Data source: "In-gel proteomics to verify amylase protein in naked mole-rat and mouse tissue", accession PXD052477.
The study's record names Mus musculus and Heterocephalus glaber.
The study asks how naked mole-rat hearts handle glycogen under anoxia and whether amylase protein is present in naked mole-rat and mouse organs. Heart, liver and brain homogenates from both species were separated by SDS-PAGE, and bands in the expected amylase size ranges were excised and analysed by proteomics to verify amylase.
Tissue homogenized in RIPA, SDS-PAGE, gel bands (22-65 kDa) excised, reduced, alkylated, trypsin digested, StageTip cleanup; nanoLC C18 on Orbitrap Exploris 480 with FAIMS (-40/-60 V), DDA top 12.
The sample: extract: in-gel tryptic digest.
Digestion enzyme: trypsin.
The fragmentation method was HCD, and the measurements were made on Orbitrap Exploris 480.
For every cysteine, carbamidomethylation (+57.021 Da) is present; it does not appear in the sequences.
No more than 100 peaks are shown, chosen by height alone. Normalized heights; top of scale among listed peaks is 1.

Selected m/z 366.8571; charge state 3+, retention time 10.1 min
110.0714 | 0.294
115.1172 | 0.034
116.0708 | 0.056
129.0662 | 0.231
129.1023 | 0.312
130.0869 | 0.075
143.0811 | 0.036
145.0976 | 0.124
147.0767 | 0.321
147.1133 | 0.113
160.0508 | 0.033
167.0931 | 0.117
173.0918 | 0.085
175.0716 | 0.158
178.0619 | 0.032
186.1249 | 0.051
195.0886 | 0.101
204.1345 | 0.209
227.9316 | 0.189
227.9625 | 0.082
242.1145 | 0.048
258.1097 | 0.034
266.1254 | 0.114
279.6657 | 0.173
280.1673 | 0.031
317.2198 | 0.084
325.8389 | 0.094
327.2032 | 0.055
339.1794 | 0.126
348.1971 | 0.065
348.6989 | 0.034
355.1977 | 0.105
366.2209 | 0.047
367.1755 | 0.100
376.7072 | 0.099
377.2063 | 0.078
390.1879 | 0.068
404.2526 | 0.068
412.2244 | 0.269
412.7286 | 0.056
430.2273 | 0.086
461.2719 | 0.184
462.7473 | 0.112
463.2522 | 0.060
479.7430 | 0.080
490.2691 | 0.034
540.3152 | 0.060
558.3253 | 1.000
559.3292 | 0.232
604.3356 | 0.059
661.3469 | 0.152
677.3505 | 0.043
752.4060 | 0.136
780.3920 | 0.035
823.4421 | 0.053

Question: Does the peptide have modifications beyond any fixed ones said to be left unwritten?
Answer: None to report.

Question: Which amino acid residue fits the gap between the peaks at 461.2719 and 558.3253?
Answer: A gap of 97.0534 fits proline (P), residue mass 97.0528.

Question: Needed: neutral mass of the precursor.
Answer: It comes to 1097.549 Da, via (m/z − 1.00728) × 3.

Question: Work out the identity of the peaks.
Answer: {"110.07": "immonium H", "129.07": "int. AG", "129.10": "y1-H2O", "130.09": "y1-NH3", "145.10": "int. TA-CO", "147.08": "a2", "147.11": "y1", "167.09": "int. GH-CO", "173.09": "int. TA", "175.07": "b2", "186.12": "y2-H2O", "195.09": "int. GH", "204.13": "y2", "242.11": "int. PGS", "258.11": "b3-H2O", "266.13": "int. AGH", "279.67": "y6(2+)", "280.17": "y6(2+) M+1", "317.22": "y3", "348.20": "y7(2+)", "348.70": "y7(2+) M+1", "355.20": "int. PGSL", "367.18": "int. TAGH", "376.71": "y8(2+)", "377.21": "y8(2+) M+1", "404.25": "y4", "412.22": "y9(2+)", "412.73": "y9(2+) M+1", "461.27": "y5", "462.75": "y10(2+)", "463.25": "y10(2+) M+1", "540.32": "y6-H2O", "558.33": "y6", "559.33": "y6 M+1", "752.41": "y8", "823.44": "y9"}

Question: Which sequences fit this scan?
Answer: SSTAGHPGSLGK
Chance of being right: 99%

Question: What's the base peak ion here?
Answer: m/z 558.3253, ion y6, the last 6 residues (PGSLGK), charge 1+.

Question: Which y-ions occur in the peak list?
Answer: y1, y2, y3, y4, y5, y6, y7, y8, y9 and y10.